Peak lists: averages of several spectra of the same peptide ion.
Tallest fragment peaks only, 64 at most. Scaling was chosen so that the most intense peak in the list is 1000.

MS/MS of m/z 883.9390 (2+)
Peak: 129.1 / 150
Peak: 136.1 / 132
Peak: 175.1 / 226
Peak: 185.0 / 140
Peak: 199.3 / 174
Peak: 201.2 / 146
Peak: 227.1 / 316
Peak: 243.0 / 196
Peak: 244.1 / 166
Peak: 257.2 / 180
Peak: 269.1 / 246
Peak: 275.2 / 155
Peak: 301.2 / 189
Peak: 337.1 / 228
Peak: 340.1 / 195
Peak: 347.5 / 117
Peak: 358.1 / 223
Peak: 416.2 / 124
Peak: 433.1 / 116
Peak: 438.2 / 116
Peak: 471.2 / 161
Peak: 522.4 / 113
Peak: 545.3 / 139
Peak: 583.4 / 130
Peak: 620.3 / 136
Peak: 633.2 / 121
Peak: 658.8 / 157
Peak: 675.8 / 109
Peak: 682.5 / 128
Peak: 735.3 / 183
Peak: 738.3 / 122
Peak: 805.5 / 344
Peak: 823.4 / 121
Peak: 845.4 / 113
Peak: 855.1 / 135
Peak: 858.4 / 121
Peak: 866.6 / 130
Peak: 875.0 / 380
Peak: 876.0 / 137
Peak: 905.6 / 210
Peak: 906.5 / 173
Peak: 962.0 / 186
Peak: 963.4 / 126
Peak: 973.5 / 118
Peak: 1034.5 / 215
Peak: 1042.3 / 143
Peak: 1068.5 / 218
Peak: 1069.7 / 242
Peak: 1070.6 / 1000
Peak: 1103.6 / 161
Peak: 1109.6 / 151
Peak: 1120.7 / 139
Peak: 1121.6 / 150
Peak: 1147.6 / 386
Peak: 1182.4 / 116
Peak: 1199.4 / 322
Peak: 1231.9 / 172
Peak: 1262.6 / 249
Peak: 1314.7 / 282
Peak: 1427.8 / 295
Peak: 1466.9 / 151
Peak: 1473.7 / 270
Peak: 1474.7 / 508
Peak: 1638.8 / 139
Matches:
* KGDGFDLNDFLEQLR (firm)
Modified residues: none; Theoretical neutral mass: 1765.8635 Da; Backbone bonds with an ion: 11 of 14; Source protein: Signal recognition particle protein (ffh, P0AGD7); Protein positions: 325-339; Protein's organism: Escherichia coli
Fragment assignments: 175.1 is y1, 301.2 is b3, 340.1 is b4-H2O, 358.1 is b4, 416.2 is y3, 545.3 is y4, 620.3 is b6, 805.5 is y6, 875.0 is parent-H2O^2, 1034.5 is y8, 1109.6 is b10, 1147.6 is y9, 1262.6 is y10, 1638.8 is y14

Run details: The sample analysed here came from Escherichia coli. The technique used to fragment the peptides was HCD. MS2 resolution: low (0.5 m/z tolerance).